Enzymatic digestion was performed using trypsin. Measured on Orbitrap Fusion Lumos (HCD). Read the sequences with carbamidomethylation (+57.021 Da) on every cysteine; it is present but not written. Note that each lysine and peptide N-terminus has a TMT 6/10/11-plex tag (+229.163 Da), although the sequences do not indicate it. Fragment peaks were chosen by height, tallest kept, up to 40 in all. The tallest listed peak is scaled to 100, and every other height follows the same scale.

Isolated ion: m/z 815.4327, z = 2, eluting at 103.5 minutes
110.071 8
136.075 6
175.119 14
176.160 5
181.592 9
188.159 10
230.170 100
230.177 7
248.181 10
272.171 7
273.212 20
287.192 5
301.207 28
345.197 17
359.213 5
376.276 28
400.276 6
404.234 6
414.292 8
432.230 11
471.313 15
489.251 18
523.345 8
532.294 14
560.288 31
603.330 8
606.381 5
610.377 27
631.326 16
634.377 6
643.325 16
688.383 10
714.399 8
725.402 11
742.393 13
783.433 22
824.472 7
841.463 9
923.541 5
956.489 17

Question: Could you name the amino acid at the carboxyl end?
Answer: Lysine [K].

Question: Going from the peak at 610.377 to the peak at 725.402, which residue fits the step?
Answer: For a gap of 115.025, the match is aspartate (D), with residue mass 115.027.

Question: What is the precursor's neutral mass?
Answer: A neutral mass of 1628.851 Da follows from (m/z − 1.00728) × 2.

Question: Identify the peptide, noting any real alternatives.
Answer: DSQM[+15.9949]VVDSFK, probability 0.99

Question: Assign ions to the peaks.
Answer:
ion	m/z
intact tag	230.17
b(1)+	345.20
y(1)+	376.28
a(2)+	404.23
b(2)+	432.23
y(2)+	523.35
a(3)+	532.29
b(3)+	560.29
y(3)+	610.38
b(4)-CH4SO+	643.33
y(4)+	725.40
b(5)-CH4SO+	742.39
precursor-CH4SO++	783.43
y(5)+	824.47
b(6)-CH4SO+	841.46
y(6)+	923.54
b(7)-CH4SO+	956.49

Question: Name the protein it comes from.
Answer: Formin-binding protein 1-like (FNBP1L, A0A8D1KTH2), residues 263 to 272; number of other genes with the same peptide: 6.

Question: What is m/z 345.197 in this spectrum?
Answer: The ion observed at m/z 345.197 is b(1)+. It represents the first residue (D), charge 1+.

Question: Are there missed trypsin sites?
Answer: Zero missed sites.

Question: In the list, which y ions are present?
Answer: y1, y2, y3, y4, y5 and y6.